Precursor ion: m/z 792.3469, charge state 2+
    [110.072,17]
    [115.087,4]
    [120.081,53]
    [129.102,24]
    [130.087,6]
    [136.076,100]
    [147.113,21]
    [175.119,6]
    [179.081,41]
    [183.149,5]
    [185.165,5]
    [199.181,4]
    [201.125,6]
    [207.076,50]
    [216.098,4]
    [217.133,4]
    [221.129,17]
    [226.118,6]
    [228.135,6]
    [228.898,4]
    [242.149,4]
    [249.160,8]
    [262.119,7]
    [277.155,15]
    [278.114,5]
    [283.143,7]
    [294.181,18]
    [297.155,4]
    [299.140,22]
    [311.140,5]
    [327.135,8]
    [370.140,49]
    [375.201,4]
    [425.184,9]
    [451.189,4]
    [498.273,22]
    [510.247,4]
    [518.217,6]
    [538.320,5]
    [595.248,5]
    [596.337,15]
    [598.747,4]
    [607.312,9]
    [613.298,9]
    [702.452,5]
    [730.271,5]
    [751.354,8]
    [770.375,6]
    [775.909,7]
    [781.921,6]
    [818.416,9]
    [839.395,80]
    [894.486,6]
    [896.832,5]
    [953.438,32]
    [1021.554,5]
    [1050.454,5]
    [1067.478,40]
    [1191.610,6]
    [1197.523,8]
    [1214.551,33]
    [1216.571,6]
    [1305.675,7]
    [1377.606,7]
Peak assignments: imm. F at 120.081, y1-18 at 129.102, y1-17 at 130.087, imm. Y at 136.076, y1 at 147.113, a1 at 179.081, b1 at 207.076, internal FN at 262.119, y2-17 at 277.155, internal YF-28 at 283.143, y2 at 294.181, internal YF at 311.140, b2 at 370.140, internal YFN at 425.184, y4 at 498.273, y5 at 613.298, y7 at 839.395, y8 at 953.438, y9-17 at 1050.454, y9 at 1067.478, y10-17 at 1197.523, y10 at 1214.551, y11 at 1377.606
Peptide call: (carb)-YYFNNPEDGFFK
Probability correct: 99%
Modified residues: carbamylation on the N-terminus
Matched intensity: 70%
Bonds covered: 9 of 11
Protein match: ER membrane protein complex subunit 3 (EMC3, Q9P0I2)
Location: 78-89
Neutral mass: 1582.679 Da

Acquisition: The biological material was derived from Homo sapiens. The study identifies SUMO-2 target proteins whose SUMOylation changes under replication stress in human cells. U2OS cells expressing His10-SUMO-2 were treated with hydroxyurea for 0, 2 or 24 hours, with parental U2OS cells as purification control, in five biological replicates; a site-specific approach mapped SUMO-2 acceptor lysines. Sample conditions: strain: U2OS; treatment: untreated; time: 0 h; extract: His10-SUMO-2 conjugate purification (denaturing). Protein cleavage by trypsin. Fragmented by HCD.